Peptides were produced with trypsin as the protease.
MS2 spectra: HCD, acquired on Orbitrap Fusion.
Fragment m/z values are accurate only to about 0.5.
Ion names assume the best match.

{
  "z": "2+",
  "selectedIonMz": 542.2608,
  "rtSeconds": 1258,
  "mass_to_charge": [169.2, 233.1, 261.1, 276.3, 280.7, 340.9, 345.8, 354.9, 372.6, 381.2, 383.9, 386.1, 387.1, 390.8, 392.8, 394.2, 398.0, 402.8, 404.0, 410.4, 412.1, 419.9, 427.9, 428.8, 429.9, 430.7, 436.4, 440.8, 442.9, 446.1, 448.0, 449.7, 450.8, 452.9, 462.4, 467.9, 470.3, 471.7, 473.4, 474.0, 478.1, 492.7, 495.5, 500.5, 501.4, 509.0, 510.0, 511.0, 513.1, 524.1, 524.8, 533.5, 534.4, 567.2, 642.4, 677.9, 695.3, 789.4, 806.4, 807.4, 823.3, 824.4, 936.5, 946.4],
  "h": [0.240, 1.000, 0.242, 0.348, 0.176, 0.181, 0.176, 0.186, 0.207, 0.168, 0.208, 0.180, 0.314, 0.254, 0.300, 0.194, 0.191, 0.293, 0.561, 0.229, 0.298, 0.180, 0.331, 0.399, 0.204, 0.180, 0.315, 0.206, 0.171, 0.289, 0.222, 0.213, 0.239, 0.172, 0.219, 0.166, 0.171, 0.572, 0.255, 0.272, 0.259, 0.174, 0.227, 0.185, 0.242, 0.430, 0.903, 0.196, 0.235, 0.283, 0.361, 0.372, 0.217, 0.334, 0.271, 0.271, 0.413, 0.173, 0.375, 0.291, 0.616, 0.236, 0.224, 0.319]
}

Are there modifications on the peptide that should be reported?
Yes, the peptide is modified: oxidation on M1.

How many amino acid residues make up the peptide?
8 residues long.

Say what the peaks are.
  276.3 y2
  404.0 y3
  567.2 y4
  695.3 y5
  823.3 y6
  936.5 y7
  261.1 b2
  386.1 y3-H2O
  233.1 a2
  533.5 p-H2O++
  824.4 y6 isotope

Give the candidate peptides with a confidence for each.
1) M(ox)LQQYQEK: almost certain, 99%

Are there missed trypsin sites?
None.